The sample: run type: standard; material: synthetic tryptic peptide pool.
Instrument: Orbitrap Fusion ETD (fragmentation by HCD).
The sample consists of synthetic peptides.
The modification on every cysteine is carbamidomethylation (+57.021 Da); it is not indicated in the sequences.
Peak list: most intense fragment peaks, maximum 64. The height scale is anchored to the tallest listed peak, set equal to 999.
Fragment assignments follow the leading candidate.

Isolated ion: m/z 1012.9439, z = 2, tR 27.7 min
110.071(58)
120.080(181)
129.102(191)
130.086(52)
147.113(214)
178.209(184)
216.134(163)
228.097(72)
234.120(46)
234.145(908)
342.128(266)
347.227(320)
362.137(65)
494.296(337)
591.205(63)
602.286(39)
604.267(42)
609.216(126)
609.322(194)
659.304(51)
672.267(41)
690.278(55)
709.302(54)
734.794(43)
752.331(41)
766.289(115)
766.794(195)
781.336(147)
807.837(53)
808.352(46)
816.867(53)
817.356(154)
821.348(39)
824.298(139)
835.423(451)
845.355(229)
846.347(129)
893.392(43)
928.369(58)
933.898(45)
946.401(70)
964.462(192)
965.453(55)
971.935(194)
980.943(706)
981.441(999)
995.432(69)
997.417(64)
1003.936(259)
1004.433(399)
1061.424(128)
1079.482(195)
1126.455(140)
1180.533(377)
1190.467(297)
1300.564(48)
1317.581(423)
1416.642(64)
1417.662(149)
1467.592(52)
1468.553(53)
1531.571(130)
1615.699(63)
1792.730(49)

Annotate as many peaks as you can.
{"147.113": "y1+ +K", "234.145": "y2+ +S", "347.227": "y3+ +I", "494.296": "y4+ +F", "609.322": "y5+ +D", "835.423": "y7+ +PE", "964.462": "y8+ +E", "1079.482": "y9+ +D", "1180.533": "y10+ +T", "1317.581": "y11+ +H", "659.304": "y11++", "1416.642": "y12+ +V", "816.867": "y14++ +SE", "933.898": "y16++ +SM(+15.99)", "609.216": "b6+", "845.355": "b8+ +VH", "946.401": "b9+ +T", "1061.424": "b10+ +D", "1190.467": "b11+ +E", "1531.571": "b14+ +PED", "766.289": "b14++", "129.102": "y1-H2O+", "130.086": "y1-NH3+", "216.134": "y2-H2O+", "1300.564": "y11-NH3+", "1615.699": "y14-NH3+", "807.837": "y14-H2O++", "808.352": "y14-NH3++", "228.097": "b3-H2O+", "591.205": "b6-H2O+", "690.278": "b7-H2O+", "781.336": "b8-CH4SO+", "928.369": "b9-H2O+", "997.417": "b10-CH4SO+", "1126.455": "b11-CH4SO+", "1467.592": "b14-CH4SO+", "817.356": "a8+", "980.943": "parent-CH4SO++", "1003.936": "parent-H2O++", "1004.433": "parent-NH3++", "342.128": "internal DEP", "602.286": "internal PEDFI", "110.071": "H immonium", "120.080": "F immonium", "766.794": "b14++ iso1", "846.347": "b8+ iso1", "965.453": "y8+ iso1", "981.441": "parent-CH4SO++ iso1"}

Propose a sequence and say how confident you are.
{"ASSM(+15.99)SEVHTDEPEDFISK": 0.99}

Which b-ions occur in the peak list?
b6, b8, b9, b10, b11 and b14.